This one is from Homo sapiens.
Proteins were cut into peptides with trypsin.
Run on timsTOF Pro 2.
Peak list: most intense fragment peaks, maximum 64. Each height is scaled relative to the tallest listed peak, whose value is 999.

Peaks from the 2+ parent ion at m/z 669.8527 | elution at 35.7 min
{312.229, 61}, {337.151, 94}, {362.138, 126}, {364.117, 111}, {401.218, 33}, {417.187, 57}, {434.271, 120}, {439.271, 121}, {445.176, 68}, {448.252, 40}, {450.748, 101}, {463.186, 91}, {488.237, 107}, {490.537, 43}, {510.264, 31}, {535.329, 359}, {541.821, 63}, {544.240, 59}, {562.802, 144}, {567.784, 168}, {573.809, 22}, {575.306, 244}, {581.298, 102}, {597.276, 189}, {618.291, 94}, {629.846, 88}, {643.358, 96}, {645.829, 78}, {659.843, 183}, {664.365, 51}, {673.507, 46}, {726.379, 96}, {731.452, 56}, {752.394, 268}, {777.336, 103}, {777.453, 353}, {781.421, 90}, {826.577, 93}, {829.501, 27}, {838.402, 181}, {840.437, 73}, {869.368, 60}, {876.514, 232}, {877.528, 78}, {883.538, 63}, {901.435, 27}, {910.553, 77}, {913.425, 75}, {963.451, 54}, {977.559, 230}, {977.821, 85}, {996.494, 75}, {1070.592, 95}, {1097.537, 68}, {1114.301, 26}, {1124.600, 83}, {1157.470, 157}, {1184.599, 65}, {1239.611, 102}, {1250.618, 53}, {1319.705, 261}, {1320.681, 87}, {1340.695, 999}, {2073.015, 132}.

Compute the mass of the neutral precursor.
1337.691 Da [(m/z − 1.00728) × 2].

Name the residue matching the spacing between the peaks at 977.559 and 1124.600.
For a gap of 147.041, the match is methionine (M) with oxidation, with residue mass 147.035.

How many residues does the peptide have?
Its length is 11 residues.

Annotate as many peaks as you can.
| m/z | ion |
|---|---|
| 535.33 | y4 |
| 664.37 | y5 |
| 777.45 | y6 |
| 876.51 | y7 |
| 977.56 | y8 |
| 1124.60 | y9 |
| 562.80 | y9 2+ |
| 1239.61 | y10 |
| 362.14 | b3 |
| 463.19 | b4 |
| 901.44 | b8 |
| 445.18 | b4-H2O |
| 544.24 | b5-H2O |
| 364.12 | internal DM[Oxidation]T |

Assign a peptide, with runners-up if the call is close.
VDM[Oxidation]TVIEPYKK
Confidence: 99%
Other possibilities: none found

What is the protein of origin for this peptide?
Bcl-2/adenovirus E1B 19 kDa-interacting protein 2-like protein (BNIPL, Q7Z465), residues 190 to 200.

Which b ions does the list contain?
b3, b4 and b8.

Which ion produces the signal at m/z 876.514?
The peak at m/z 876.514 belongs to y7, i.e. the last 7 residues (VIEPYKK), charge 1+.

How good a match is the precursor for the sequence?
Against the calculated m/z of 669.8523, the error is +0.6 ppm.